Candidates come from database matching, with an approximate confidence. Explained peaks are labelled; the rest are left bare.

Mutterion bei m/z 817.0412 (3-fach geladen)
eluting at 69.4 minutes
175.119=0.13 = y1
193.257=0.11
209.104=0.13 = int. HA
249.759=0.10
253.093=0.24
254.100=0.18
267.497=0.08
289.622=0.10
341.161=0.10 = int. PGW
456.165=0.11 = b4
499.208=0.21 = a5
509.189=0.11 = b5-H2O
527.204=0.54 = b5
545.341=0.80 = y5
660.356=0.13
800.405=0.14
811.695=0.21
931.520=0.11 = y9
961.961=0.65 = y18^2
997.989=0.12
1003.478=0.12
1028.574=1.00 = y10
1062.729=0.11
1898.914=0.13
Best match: C(+57.02)GTHAPGWMDGNHPTVADGIVTR
Assignment confidence: 90%
Mods: carbamidomethylation on C1; Error: -1.8 ppm; Bonds covered: 6 of 22; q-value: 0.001; Protein match: UMOD/GP2/OIT3-like D8C domain-containing protein (NEMVEDRAFT_v1g88758, A7RP89); Measured neutral mass: 2448.102 Da; Order not shown by the fragments: C1-H4, P6-H13, T15-D18, G19-T22

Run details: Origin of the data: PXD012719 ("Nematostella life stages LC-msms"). Sample organism: Nematostella vectensis. The enzyme used for digestion was trypsin. Setup: Q Exactive, HCD.